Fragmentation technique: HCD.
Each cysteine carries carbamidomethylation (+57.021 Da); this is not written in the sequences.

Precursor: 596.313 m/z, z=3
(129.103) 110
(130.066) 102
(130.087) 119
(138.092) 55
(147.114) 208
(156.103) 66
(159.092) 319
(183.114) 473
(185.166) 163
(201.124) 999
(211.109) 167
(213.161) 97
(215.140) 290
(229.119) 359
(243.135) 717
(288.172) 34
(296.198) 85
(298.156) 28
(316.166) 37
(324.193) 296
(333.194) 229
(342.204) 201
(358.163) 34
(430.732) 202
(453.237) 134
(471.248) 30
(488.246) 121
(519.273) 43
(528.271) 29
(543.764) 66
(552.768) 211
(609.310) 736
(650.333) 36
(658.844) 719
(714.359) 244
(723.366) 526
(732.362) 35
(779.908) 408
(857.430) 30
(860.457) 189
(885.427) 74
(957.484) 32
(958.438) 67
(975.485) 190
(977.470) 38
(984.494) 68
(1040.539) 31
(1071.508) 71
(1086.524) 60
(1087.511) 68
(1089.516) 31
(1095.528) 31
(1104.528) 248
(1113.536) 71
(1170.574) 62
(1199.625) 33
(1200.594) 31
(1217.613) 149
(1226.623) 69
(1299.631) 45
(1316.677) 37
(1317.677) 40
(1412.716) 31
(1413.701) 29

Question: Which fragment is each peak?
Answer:
m/z 147.114: y(1) +K
m/z 333.194: y(2) +W
m/z 519.273: y(3) +W
m/z 860.457: y(6) +GRQ
m/z 430.732: y(6)^2+
m/z 975.485: y(7) +D
m/z 488.246: y(7)^2+
m/z 1104.528: y(8) +E
m/z 552.768: y(8)^2+
m/z 1217.613: y(9) +L
m/z 609.310: y(9)^2+
m/z 1316.677: y(10) +V
m/z 658.844: y(10)^2+
m/z 723.366: y(11)^2+ +E
m/z 779.908: y(12)^2+ +L
m/z 229.119: b(2) +EV
m/z 342.204: b(3) +L
m/z 471.248: b(4) +E
m/z 984.494: b(9)
m/z 129.103: y(1)-H2O
m/z 130.087: y(1)-NH3
m/z 316.166: y(2)-NH3
m/z 1086.524: y(8)-H2O
m/z 1087.511: y(8)-NH3
m/z 543.764: y(8)-H2O^2+
m/z 1200.594: y(9)-NH3
m/z 650.333: y(10)-NH3^2+
m/z 714.359: y(11)-H2O^2+
m/z 211.109: b(2)-H2O
m/z 324.193: b(3)-H2O
m/z 453.237: b(4)-H2O
m/z 201.124: a(2)
m/z 185.166: int. VL-CO
m/z 213.161: int. VL
m/z 215.140: int. LE-CO
m/z 243.135: int. LE
m/z 358.163: int. LED
m/z 528.271: int. GRQW
m/z 159.092: W immonium
m/z 1317.677: y(10) 13C

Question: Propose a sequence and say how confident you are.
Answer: EVLEVLEDGRQWWK (0.99)

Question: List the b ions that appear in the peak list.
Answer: b2, b3, b4 and b9.

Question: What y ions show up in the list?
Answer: y1, y2, y3, y6, y7, y8, y9, y10, y11 and y12.